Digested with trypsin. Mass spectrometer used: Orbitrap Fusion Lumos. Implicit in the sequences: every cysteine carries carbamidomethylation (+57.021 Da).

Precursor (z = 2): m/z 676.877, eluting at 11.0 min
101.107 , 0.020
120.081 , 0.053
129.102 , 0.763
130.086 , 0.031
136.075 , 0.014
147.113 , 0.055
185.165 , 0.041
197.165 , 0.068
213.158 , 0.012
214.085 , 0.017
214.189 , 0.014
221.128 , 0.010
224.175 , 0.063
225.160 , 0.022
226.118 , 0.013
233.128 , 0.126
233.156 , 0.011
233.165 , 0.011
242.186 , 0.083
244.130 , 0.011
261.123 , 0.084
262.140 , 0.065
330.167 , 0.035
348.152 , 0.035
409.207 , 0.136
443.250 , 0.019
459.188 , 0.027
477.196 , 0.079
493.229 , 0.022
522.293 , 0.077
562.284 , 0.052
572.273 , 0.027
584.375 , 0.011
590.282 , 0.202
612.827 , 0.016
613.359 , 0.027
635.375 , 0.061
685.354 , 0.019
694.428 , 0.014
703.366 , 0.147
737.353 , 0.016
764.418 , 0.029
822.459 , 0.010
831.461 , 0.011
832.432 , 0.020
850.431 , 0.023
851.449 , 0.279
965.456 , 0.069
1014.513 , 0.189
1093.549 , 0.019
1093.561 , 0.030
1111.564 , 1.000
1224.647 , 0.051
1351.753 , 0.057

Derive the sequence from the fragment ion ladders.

Precursor at m/z 676.877 and 2+, hence neutral mass 1351.739 Da.

y series, read from the C-terminus, beginning at water plus a proton (19.018):
y1 147.113: +128.095 = K
y2 262.140: +115.027 = D
y3 409.207: +147.067 = F
y4 522.293: +113.086 = L/I
y5 635.375: +113.082 = L/I
y6 764.418: +129.043 = E
y7 851.449: +87.031 = S
y8 1014.513: +163.064 = Y
y9 1111.564: +97.051 = P
y10 1224.647: +113.083 = L/I
Interval from the last y ion to the full peptide (MH+): 128.10 = K

b series (read from the N-terminus; start 1.007, a proton):
b2 242.186: +241.179 = a mass that would fit K + L/I
b ion 831.461: +589.275 = a stretch of undetermined residues

This spectrum was matched to KLPYSELLFDK, which has a computed mass of 1351.739 Da. Telling L from I takes more than these masses.

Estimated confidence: almost certain, 99%
Ion assignments:
a1 101.107
immonium F 120.081
y1-H2O 129.102
y1-NH3 130.086
immonium Y 136.075
y1 147.113
a2 214.189
b2-H2O 224.175
b2-NH3 225.160
internal PY-CO 233.128
b2 242.186
y2-H2O 244.130
internal PY 261.123
y2 262.140
internal SEL 330.167
internal PYS 348.152
y3 409.207
internal SELL 443.250
internal PYSE 477.196
internal YSEL 493.229
y4 522.293
internal PYSEL 590.282
y10++ 612.827
y5 635.375
internal PYSELL 703.366
y6 764.418
b7 831.461
y7 851.449
y8 1014.513
y9-H2O 1093.561
y9 1111.564
y10 1224.647